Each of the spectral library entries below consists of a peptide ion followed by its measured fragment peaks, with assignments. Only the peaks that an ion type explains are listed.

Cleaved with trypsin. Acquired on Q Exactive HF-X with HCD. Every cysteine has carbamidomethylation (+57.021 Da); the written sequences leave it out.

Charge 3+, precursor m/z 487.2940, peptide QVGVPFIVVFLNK
120.081, 98 (imm. F)
129.102, 68 (y1-H2O+)
147.113, 18 (y1+)
171.149, 35 (int(VV-CO))
199.144, 23 (int(VV))
200.139, 21 (a2+)
217.133, 34 (int(PF-CO))
228.134, 18 (b2+)
244.129, 28 (y2-NH3+)
245.127, 26 (int(PF))
247.144, 29 (int(VF))
261.156, 98 (y2+)
285.155, 24 (b3+)
346.212, 25 (int(VVF))
358.212, 22 (int(PFI))
366.215, 46 (b4-H2O+)
374.239, 56 (y3+)
384.224, 72 (b4+)
481.276, 18 (b5+)
521.309, 96 (y4+)
610.332, 33 (b6-H2O+)
620.375, 100 (y5+)
628.344, 67 (b6+)
719.445, 82 (y6+)
741.431, 29 (b7+)
832.524, 18 (y7+)
Est. probability: 99%